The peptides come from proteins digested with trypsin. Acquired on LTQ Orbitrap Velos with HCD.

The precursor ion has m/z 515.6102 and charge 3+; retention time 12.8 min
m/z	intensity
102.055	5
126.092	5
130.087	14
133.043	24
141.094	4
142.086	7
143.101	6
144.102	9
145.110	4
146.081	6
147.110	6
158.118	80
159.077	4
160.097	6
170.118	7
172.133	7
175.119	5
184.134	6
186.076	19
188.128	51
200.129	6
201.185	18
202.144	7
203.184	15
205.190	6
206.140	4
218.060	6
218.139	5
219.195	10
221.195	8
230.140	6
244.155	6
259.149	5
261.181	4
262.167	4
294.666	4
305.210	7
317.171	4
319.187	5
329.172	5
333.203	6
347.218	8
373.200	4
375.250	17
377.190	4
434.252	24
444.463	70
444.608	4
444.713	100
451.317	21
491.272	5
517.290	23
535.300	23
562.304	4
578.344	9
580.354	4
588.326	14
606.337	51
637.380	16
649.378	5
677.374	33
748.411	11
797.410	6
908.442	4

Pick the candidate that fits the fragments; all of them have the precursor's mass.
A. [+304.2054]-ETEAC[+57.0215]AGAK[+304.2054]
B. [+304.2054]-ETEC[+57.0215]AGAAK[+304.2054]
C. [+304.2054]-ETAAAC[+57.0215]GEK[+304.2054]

C - [+304.2054]-ETAAAC[+57.0215]GEK[+304.2054]. Matched b and y ions: 3 for A, 3 for B and 10 for C.

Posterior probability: 0.99
Fragment ions: y1 (451.317) | y2 (580.354) | y3 (637.380) | y4 (797.410) | b1 (434.252) | b2 (535.300) | b3 (606.337) | b4 (677.374) | b5 (748.411) | b6 (908.442) | b2-H2O (517.290) | b3-H2O (588.326) | a3 (578.344) | a4 (649.378) | E immonium (102.055) | C(cam) immonium (133.043) | whole tag (305.210)